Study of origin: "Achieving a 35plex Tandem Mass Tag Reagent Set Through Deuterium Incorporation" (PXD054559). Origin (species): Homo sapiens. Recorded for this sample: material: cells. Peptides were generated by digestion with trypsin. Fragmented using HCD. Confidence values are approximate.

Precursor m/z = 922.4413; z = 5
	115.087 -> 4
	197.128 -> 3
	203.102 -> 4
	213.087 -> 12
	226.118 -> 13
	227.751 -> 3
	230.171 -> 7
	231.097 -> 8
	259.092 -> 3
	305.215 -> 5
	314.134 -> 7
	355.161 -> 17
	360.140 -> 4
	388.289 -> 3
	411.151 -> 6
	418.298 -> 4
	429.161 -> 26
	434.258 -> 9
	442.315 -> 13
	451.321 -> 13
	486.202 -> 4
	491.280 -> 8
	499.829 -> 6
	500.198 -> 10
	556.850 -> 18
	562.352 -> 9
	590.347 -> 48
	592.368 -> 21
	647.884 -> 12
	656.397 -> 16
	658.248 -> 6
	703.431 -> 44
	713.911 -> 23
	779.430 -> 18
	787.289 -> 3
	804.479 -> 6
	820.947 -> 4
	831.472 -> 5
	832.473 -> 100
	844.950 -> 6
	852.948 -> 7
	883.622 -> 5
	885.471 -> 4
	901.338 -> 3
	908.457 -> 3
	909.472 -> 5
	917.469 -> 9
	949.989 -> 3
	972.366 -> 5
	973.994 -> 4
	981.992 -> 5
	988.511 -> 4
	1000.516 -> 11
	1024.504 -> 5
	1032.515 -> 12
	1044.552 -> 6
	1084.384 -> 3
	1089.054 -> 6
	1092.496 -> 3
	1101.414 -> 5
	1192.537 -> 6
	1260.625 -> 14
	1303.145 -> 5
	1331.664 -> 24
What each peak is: 203.102 int TE-CO | 213.087 int PD | 226.118 int PQ | 231.097 int TE | 259.092 int EE | 305.215 whole tag | 314.134 int PDT | 355.161 int PQE | 360.140 int TEE | 429.161 int PDTD | 434.258 b1 | 442.315 y2^2 | 451.321 y1 | 486.202 int PQEM | 491.280 b2 | 499.829 y3^2 | 500.198 int PDTDA | 556.850 y4^2 | 562.352 a3 | 590.347 b3 | 592.368 y5^2 | 647.884 y6-NH3^2 | 656.397 y6^2 | 658.248 int PQEMGD | 703.431 b4 | 713.911 y7^2 | 779.430 y8^2 | 804.479 a5 | 820.947 y9-CH4SO^2 | 832.473 b5 | 852.948 y9^2 | 883.622 y2 | 885.471 y10-CH4SO^2 | 908.457 y10-H2O^2 | 917.469 y10^2 | 949.989 y11-CH4SO^2 | 981.992 y11^2 | 1000.516 y12-CH4SO^2 | 1032.515 y12^2 | 1044.552 b7 | 1089.054 y13^2 | 1260.625 b9 | 1331.664 b10
Peptide: [+304.2071]-EGVIEPDTDAPQEMGDENAEITEEM[+15.9949]MDQANDK[+304.2071]K[+304.2071] - likely, 75%; alternatively [+304.2071]-EGVIEPDTDAPQEMGDENAEITEEMM[+15.9949]DQANDK[+304.2071]K[+304.2071] - unlikely, 20%
Protein: Hsc70-interacting protein (ST13, P50502)
Position in protein: 86-118
Taxon: Homo sapiens
Neutral mass: 4607.170 Da